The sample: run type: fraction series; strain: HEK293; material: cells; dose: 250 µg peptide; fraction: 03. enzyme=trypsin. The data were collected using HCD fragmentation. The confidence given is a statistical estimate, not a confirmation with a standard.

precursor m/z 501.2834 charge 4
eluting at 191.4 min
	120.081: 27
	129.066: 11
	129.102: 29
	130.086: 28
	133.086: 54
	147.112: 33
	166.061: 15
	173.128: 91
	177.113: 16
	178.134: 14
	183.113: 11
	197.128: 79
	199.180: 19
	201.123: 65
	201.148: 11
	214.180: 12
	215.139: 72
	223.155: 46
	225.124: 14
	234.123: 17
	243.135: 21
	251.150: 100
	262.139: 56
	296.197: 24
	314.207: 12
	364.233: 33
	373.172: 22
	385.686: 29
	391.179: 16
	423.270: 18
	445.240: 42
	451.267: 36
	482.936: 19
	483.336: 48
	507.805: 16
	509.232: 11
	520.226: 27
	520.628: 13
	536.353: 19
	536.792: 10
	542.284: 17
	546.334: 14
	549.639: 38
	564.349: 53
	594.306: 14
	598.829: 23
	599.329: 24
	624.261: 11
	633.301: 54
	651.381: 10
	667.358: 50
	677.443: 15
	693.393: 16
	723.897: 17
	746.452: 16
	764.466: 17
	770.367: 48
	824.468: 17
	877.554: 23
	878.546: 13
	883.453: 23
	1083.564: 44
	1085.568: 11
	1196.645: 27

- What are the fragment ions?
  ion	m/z
y1-H2O	129.102
y1-NH3	130.086
y1	147.112
IS-CO internal	173.128
IS-H2O internal	183.113
IS internal	201.123
a2	215.139
LH-CO internal	223.155
b2-H2O	225.124
b2	243.135
LH internal	251.150
y2	262.139
LIS-H2O internal	296.197
LIS internal	314.207
LLH internal	364.233
y3-H2O	373.172
y6 2+	385.686
y3	391.179
y11 3+	445.240
SLLH internal	451.267
y12 3+	482.936
HLEE internal	509.232
y4	520.226
y13 3+	520.628
y9 2+	542.284
y14 3+	549.639
y10 2+	598.829
y10 2+ 13C	599.329
y5	633.301
y11 2+	667.358
y12 2+	723.897
y6	770.367
y7	883.453
y9	1083.564
y10	1196.645

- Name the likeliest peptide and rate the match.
  ELISLLHLSLLHLEEDK
Certainty: confident
Could also be: none

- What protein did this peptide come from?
  Sperm-associated antigen 5 (SPAG5, Q96R06), residues 513 to 529.

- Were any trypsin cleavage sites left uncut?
  There are none.

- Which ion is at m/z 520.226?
  The ion y4 gives the peak at m/z 520.226; it corresponds to the last 4 residues (EEDK), charge 1+.

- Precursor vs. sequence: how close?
  Theoretical m/z = 501.2859, thus error = -5.1 ppm.